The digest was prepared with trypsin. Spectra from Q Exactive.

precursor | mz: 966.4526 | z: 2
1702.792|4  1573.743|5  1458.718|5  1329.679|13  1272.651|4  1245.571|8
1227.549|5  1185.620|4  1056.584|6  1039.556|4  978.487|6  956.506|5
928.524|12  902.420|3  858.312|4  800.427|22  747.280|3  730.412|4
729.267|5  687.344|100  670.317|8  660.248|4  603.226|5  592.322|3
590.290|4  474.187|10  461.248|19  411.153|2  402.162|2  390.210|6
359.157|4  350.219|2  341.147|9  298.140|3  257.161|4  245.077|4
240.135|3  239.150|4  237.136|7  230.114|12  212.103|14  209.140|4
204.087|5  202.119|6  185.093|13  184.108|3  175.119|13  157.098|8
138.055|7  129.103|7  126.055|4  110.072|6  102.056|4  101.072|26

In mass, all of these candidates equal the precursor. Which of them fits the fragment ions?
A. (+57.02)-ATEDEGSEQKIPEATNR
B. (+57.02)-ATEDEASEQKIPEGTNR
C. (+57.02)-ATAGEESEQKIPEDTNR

Best fit: A
Number of matched b and y ions: 22 for A, 11 for B and 5 for C.

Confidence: good, 85%
Identified fragments:
175.119  y1+
390.210  y3+
461.248  y4+
590.290  y5+
687.344  y6+
800.427  y7+
928.524  y8+
1056.584  y9+
1185.620  y10+
1272.651  y11+
1329.679  y12+
1458.718  y13+
1573.743  y14+
1702.792  y15+
902.420  y16++
230.114  b2+
359.157  b3+
474.187  b4+
603.226  b5+
660.248  b6+
747.280  b7+
1245.571  b11+
670.317  y6-NH3+
1039.556  y9-NH3+
212.103  b2-H2O+
341.147  b3-H2O+
729.267  b7-H2O+
858.312  b8-H2O+
1227.549  b11-H2O+
101.072  a1+
202.119  a2+
245.077  ED internal
257.161  QK internal
298.140  PEA internal
402.162  GSEQ internal
102.056  imm E